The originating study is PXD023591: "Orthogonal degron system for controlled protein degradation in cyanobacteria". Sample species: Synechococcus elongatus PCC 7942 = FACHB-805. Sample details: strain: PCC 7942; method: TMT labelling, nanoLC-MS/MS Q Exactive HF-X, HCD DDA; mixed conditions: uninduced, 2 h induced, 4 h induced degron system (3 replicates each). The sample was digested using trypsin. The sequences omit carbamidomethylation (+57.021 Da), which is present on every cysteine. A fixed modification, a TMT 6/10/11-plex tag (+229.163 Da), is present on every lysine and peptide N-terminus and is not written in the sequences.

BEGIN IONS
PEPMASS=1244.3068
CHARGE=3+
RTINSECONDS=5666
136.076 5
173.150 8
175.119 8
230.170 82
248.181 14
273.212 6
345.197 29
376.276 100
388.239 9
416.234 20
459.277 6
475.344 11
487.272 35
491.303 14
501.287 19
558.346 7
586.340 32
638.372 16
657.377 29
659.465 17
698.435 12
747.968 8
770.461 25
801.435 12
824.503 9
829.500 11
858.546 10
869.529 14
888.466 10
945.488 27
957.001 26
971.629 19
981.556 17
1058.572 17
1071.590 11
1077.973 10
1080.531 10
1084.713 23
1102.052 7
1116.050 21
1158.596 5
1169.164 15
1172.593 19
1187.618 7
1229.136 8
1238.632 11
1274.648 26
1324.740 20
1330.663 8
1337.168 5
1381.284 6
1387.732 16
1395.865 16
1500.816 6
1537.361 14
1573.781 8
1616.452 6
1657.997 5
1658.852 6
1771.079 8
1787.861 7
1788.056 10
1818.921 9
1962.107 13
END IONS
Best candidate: DAAVAIVSDRNGITQGDCSAIISELGSYFDK [0.99]
Monoisotopic mass: 3729.8926 Da
Share of listed intensity explained: 66%
Bonds covered: 21 of 30
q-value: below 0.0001
Order taken from the database: S8-D9, R10-D17, C18-S19
Peaks accounted for: y1 (376.28), intact tag (230.17), b3 (487.27), b4 (586.34), b1 (345.20), b5 (657.38), y6 (945.49), y9 (1274.65), b17(2+) (957.00), b6 (770.46), b20(2+) (1116.05), b2 (416.23), b21(2+) (1172.59), y7 (1058.57), y10 (1387.73), y3 (638.37), b7 (869.53), y2 (491.30), y4 (801.44), b9 (1071.59), p-NH3(3+) (1238.63), y5 (888.47), b19(2+) (1080.53), y14 (1818.92), a2 (388.24), y22(2+) (1330.66), b22(2+) (1229.14), y8 (1187.62), a4 (558.35), y11 (1500.82), a3 (459.28), b24(2+) (1337.17), imm(Y) (136.08)